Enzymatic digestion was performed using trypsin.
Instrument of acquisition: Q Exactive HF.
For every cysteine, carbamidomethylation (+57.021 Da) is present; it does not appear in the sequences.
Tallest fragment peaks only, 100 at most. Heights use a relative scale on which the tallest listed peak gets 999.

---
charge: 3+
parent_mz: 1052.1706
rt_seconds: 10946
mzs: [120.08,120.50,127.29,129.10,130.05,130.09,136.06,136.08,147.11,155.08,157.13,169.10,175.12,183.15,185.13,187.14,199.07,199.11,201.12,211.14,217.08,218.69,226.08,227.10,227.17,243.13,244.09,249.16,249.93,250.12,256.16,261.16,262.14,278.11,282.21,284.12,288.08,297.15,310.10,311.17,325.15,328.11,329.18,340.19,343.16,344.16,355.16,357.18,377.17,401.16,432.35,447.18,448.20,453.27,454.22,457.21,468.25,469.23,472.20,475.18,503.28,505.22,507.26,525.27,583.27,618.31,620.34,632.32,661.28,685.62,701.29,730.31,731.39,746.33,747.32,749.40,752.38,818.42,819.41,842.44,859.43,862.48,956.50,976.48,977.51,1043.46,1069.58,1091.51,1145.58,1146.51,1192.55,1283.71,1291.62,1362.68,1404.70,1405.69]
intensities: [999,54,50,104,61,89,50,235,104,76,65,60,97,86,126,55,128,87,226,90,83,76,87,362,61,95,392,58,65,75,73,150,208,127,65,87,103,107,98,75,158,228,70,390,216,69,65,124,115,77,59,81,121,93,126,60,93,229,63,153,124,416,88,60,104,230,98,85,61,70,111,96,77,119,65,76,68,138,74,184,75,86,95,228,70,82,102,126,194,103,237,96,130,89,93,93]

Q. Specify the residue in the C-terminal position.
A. K = lysine.

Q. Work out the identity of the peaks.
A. 147.11 is y(1)+ | 262.14 is y(2)+ | 377.17 is y(3)+ | 448.20 is y(4)+ | 505.22 is y(5)+ | 618.31 is y(6)+ | 731.39 is y(7)+ | 818.42 is y(8)+ | 976.48 is y(10)+ | 1091.51 is y(11)+ | 1192.55 is y(12)+ | 1291.62 is y(13)+ | 1404.70 is y(14)+ | 1405.69 is y(26)++ | 129.10 is y(1)-H2O+ | 130.09 is y(1)-NH3+ | 199.07 is b(2)-NH3+ | 328.11 is b(3)-NH3+ | 475.18 is b(4)-NH3+ | 701.29 is b(6)-NH3+ | 244.09 is int. GAD | 288.08 is int. GDD | 340.19 is int. PEL | 357.18 is int. LEN | 401.16 is int. IGDD | 469.23 is int. PELE | 583.27 is int. PELEN | 746.33 is int. PELENY | 120.08 is Imm-F | 136.08 is Imm-Y

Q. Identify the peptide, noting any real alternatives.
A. QSEFPELENYIGDDIIVTDGTSLLGADDK (secure)

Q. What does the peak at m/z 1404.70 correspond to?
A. The annotation at m/z 1404.70 is y(14)+, which stands for the last 14 residues (IVTDGTSLLGADDK), charge 1+.

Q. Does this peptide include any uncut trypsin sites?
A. Missed sites: 0.

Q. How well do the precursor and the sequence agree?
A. Referenced to the computed m/z of 1052.1699, the error is +0.7 ppm.